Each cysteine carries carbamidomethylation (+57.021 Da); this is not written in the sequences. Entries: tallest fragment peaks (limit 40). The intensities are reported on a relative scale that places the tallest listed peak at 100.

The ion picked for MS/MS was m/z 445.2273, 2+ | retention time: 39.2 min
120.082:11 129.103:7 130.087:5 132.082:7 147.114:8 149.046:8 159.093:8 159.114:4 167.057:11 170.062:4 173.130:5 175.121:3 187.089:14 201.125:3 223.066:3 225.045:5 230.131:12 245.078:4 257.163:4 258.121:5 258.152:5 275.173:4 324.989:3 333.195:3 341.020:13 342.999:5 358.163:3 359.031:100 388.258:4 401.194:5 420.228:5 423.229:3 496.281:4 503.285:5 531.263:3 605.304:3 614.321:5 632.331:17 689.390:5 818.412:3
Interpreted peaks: y5 632.331 | a2 230.131 | y1 147.114 | immonium W 159.093 | y1-H2O 129.103 | y4 503.285 | y6-NH3^2 401.194 | y5-H2O 614.321 | y1-NH3 130.087 | y2 275.173 | y3 388.258 | y2-H2O 257.163 | y6 818.412 | int. EDI 358.163
Sequence: AWEDIQK
Assignment confidence: 99%
Formula: C40H60N10O13 | Calculated mass: 888.4341 Da | Error: +6.6 ppm | Intensity explained: 27% | Bond coverage: 6 of 6 | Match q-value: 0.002 | Neutral mass: 888.440 Da

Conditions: Digestion protease: trypsin. Tandem mass spectra were obtained on Orbitrap Fusion Lumos by means of HCD fragmentation.